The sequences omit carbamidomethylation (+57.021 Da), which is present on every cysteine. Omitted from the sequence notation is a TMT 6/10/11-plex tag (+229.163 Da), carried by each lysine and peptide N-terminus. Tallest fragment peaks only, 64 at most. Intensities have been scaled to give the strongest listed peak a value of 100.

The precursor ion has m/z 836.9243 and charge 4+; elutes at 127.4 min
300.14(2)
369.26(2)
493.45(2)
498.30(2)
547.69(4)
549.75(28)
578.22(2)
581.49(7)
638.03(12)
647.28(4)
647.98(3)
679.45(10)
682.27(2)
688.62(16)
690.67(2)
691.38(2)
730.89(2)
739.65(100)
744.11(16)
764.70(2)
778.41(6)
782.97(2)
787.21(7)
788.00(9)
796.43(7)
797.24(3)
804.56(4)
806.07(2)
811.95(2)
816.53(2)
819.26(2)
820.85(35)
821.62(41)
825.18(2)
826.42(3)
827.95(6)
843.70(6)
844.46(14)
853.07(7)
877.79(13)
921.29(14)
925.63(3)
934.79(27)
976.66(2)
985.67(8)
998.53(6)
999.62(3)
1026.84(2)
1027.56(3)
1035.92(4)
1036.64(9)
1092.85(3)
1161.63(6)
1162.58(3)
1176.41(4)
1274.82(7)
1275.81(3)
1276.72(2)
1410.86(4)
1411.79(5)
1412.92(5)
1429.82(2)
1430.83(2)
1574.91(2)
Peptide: YGQTFGDYLTESLYPSPKPEDEPRP
Reliability: 99%
Modifications: only the fixed ones
Molecular formula: C147[13C]8H228N32[15N]2O48
Calculated mass: 3343.6654 Da
Error: +0.8 ppm
Bond coverage: 13 of 24
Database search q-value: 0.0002
Protein's organism: Paratrimastix pyriformis
Precursor neutral mass: 3343.668 Da
Ions assigned:
369.26: y3
498.30: y4
578.22: b3
638.03: b9²⁺
679.45: b4
688.62: b10²⁺
739.65: y11²⁺
796.43: b12²⁺
820.85: y12²⁺
826.42: b5
853.07: b13²⁺
877.79: y13²⁺
921.29: y14²⁺
925.63: b14-H2O²⁺
934.79: b14²⁺
976.66: y15-H2O²⁺
985.67: y15²⁺
998.53: b7
999.62: b7 M+1
1092.85: y17²⁺
1161.63: b8
1162.58: b8 M+1
1274.82: b9

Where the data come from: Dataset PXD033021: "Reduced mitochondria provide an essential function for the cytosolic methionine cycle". Origin (species): Paratrimastix pyriformis. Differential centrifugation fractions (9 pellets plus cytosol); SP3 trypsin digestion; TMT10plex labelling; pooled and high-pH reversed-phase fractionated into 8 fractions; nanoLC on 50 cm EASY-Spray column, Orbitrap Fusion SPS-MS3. Sample conditions: material: cells; tmt channels: differential centrifugation subcellular fractions (LOPIT). The proteins had been digested by trypsin. Spectra from Orbitrap Fusion, fragmentation method CID. Low-resolution MS/MS; allow 0.5 m/z on fragment masses.